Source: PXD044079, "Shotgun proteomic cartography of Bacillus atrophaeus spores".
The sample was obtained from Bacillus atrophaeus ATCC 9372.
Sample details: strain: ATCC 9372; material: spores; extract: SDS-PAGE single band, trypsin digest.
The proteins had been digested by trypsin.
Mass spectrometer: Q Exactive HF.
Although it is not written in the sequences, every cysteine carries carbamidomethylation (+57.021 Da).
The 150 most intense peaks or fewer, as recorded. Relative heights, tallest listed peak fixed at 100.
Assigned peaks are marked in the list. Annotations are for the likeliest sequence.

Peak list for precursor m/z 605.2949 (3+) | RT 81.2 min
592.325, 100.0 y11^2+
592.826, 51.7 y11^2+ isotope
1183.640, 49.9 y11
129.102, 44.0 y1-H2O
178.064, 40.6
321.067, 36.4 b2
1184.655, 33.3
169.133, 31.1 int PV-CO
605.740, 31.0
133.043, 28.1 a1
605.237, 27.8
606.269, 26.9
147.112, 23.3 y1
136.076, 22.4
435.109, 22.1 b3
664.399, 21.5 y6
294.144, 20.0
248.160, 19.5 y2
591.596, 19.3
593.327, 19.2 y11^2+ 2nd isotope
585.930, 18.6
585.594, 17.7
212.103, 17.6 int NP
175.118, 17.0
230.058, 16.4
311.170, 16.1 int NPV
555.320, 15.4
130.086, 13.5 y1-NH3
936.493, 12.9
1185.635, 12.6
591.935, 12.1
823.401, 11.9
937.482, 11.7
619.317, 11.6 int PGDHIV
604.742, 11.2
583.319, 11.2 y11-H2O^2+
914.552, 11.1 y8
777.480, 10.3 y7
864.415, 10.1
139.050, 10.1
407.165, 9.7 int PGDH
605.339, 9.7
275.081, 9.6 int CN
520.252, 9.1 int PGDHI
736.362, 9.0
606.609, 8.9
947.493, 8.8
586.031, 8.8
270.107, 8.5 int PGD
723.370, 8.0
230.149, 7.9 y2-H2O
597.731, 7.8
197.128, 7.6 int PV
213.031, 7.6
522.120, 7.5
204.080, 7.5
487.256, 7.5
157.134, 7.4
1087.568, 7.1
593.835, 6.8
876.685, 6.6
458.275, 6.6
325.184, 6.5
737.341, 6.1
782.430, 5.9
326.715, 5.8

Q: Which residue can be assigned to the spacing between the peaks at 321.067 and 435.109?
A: A difference of 114.042 is observed; it matches asparagine (N), residue mass 114.043.

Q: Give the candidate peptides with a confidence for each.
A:
#1 CCNPVPGDHIVGFITK 99%